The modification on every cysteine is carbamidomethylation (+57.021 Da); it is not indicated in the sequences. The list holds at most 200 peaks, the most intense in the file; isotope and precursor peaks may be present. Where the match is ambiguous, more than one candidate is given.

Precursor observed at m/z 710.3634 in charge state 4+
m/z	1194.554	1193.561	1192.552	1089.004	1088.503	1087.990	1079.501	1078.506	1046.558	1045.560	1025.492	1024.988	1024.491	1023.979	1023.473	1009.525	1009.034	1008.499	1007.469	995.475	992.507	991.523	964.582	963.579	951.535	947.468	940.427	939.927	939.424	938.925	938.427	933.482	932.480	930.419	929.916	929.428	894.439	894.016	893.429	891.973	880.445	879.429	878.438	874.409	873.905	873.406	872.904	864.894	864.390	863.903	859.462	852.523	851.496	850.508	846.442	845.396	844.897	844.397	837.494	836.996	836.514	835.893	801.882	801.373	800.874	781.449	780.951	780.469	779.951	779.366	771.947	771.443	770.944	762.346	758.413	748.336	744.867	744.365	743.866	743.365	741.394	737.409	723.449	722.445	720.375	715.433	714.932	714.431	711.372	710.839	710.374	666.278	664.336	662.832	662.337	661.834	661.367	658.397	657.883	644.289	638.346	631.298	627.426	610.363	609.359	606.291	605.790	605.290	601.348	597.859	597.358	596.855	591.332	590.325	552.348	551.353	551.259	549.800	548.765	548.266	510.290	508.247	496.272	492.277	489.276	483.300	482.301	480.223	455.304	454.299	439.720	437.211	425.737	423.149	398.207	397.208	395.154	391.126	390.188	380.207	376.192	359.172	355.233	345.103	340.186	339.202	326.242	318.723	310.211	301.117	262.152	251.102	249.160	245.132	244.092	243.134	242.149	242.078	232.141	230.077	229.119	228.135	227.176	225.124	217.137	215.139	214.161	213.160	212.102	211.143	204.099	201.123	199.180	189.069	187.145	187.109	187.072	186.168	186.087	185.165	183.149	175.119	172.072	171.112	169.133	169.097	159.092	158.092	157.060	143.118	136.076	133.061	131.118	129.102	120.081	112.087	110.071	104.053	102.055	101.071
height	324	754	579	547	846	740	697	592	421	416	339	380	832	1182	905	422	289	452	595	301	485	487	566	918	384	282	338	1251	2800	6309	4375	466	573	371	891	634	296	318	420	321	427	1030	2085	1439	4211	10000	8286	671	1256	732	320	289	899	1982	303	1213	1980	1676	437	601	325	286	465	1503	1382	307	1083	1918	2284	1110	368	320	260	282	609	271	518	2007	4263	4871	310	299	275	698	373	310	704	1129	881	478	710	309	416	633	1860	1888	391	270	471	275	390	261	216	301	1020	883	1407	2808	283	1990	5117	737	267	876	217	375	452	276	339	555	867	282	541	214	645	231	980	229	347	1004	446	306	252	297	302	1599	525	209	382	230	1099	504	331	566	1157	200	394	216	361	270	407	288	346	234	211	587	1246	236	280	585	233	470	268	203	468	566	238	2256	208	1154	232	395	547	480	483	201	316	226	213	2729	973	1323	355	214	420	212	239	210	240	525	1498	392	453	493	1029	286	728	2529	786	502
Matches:
- VILQPLEGIMGSDYINANYVD[Dehydrated]GYRR | leaning
Annotation: immonium Q at 101.071; immonium E at 102.055; immonium M at 104.053; immonium R-17 at 112.087; immonium Y at 136.076; GI-28 internal at 143.118; y_1-17 at 158.092; GI internal at 171.112; y_1 at 175.119; PL-28 internal at 183.149; a_2 at 185.165; NA internal at 186.087; a_2 isotope at 186.168; EG internal at 187.072; MG internal at 189.069; IL-28 internal at 199.180; PL internal at 211.143; b_2 at 213.160; b_2 isotope at 214.161; LE-28 internal at 215.139; IM-28 internal at 217.137; LE-18 internal at 225.124; IL internal at 227.176; IN internal at 228.135; LQ internal at 242.149; LE internal at 243.134; IM internal at 245.132; b_3 at 326.242; LQP internal at 339.202; PLE internal at 340.186; ILQ internal at 355.233; GIMG internal at 359.172; MGSD internal at 391.126; PLEG internal at 397.208; GSDY internal at 423.149; b_4 at 454.299; b_4 isotope at 455.304; PLEGI internal at 510.290; y_9^2+ at 548.266; y_9^2+ isotope at 548.765; b_5 at 551.353; y_10^2+ at 605.290; y_10^2+ isotope at 605.790; y_10^2+ 2nd isotope at 606.291; y_5-17 at 631.298; y_11^2+ at 661.834; y_11^2+ isotope at 662.337; y_12^2+ at 743.365; y_12^2+ isotope at 743.866; y_12^2+ 2nd isotope at 744.365; y_12^2+ 3rd isotope at 744.867; y_13^2+ at 800.874; y_13^2+ isotope at 801.373; y_13^2+ 2nd isotope at 801.882; y_14-17^2+ at 835.893; y_14^2+ at 844.397; y_14^2+ isotope at 844.897; y_14^2+ 2nd isotope at 845.396; b_8 at 850.508; y_15-18^2+ at 863.903; y_15-17^2+ at 864.390; y_15-17^2+ isotope at 864.894; y_15^2+ at 872.904; y_15^2+ isotope at 873.406; y_15^2+ 2nd isotope at 873.905; y_15^2+ 3rd isotope at 874.409; y_7-17 at 893.429; y_7-17 isotope at 894.439; y_16-18^2+ at 929.428; y_16-17^2+ at 929.916; y_16-17^2+ isotope at 930.419; y_16^2+ at 938.427; y_16^2+ isotope at 938.925; y_16^2+ 2nd isotope at 939.424; y_16^2+ 3rd isotope at 939.927; b_9 at 963.579; b_9 isotope at 964.582; y_8-17 at 1007.469; y_18^2+ at 1023.473; y_18^2+ isotope at 1023.979; y_9-17 at 1078.506; y_19-17^2+ at 1079.501; y_19^2+ at 1087.990; y_10-17 at 1192.552; y_10-17 isotope at 1193.561

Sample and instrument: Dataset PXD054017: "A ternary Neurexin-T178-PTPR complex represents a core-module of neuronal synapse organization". Organisms in this study: Mus musculus and Rattus norvegicus. Cleaved with trypsin.